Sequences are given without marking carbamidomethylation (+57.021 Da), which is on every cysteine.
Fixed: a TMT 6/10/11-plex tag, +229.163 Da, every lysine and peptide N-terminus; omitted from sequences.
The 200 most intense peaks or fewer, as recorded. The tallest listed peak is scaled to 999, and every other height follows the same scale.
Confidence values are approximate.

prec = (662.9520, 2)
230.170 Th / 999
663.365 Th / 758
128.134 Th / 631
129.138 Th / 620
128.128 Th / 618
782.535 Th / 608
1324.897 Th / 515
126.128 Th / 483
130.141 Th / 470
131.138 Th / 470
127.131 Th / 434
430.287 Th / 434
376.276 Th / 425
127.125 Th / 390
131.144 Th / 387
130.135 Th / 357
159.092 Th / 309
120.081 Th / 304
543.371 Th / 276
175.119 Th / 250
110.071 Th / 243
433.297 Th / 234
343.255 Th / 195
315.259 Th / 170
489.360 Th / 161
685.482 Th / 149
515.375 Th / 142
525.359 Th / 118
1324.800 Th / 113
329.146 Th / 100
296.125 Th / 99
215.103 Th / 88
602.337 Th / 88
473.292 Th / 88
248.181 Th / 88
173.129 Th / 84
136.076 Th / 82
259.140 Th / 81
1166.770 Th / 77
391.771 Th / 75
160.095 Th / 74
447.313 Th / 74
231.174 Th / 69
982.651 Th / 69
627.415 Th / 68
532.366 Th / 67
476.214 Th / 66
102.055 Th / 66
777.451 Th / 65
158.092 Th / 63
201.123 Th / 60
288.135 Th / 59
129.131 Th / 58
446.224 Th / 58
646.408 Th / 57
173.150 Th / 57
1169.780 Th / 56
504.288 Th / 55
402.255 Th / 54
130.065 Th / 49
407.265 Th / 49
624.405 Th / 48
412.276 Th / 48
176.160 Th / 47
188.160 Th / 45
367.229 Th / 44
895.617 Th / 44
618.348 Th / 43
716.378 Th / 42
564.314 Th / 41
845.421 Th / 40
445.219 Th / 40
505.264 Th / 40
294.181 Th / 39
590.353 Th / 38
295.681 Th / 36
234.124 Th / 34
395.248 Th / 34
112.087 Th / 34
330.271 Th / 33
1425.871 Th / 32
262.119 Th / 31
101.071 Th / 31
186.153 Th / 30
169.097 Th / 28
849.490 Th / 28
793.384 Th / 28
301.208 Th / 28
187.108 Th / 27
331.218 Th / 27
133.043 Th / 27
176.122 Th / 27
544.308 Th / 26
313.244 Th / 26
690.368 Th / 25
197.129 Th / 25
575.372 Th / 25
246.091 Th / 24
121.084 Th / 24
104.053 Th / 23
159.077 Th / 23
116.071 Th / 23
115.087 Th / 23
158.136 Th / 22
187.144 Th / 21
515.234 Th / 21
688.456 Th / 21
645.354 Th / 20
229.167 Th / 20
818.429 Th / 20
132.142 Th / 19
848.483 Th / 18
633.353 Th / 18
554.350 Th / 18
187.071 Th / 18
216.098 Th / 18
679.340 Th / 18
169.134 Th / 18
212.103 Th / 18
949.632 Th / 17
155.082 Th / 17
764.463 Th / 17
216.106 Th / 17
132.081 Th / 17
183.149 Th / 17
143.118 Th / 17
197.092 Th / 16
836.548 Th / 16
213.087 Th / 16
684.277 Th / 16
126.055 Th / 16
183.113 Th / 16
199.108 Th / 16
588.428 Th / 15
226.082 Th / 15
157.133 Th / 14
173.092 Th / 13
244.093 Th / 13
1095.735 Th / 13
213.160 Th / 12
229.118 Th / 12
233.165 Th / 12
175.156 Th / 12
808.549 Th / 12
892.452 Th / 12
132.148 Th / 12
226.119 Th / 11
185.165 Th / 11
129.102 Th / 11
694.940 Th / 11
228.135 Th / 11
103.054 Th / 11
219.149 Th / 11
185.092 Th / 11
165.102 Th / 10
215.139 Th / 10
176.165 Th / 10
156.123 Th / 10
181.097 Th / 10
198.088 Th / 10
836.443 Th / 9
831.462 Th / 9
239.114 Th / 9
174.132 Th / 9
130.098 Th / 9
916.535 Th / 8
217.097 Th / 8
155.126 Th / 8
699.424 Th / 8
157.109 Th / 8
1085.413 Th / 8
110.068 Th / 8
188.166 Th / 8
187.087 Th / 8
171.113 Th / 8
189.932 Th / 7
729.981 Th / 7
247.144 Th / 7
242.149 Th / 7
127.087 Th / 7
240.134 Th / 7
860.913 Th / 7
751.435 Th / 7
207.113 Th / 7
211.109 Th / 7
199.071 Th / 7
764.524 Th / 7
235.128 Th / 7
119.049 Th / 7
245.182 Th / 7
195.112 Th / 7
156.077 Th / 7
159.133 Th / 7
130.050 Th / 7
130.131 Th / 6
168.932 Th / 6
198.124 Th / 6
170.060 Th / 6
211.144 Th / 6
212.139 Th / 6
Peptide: ISLPPVLK - high, 99%
PTMs: only the fixed ones; Molecular formula: C58[13C]8H115N11[15N]2O14; Calculated monoisotopic mass: 1323.8896 Da; Mass error: -0.1 ppm; Cleavages seen: 7 of 7; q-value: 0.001; Taxon: Homo sapiens; Measured neutral mass: 1323.889 Da
Matched peaks: 376.28 y1 | 489.36 y2 | 588.43 y3 | 685.48 y4 | 782.54 y5 | 391.77 y5²⁺ | 895.62 y6 | 982.65 y7 | 343.26 b1 | 430.29 b2 | 543.37 b3 | 836.55 b6 | 949.63 b7 | 412.28 b2-H2O | 525.36 b3-H2O | 315.26 a1 | 515.38 a3 | 808.55 a6 | 1324.90 p | 294.18 int. PPV | 407.27 int. LPPV | 230.17 whole tag | 126.13 reporter | 127.13 reporter | 127.13 reporter | 128.13 reporter | 128.13 reporter | 129.13 reporter | 129.14 reporter | 130.13 reporter | 130.14 reporter | 130.14 reporter | 131.14 reporter | 131.14 reporter | 132.14 reporter iso1 | 132.15 reporter iso1 | 231.17 whole tag iso1

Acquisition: Species of origin: Homo sapiens. Sample conditions: material: esophageal biopsy; multiplexed: Barrett's esophagus, paired adjacent normal and non-Barrett's control biopsies. The protease used was trypsin. Acquired on Q Exactive HF-X. The software merged each recognised isotope cluster into one peak at charge 1.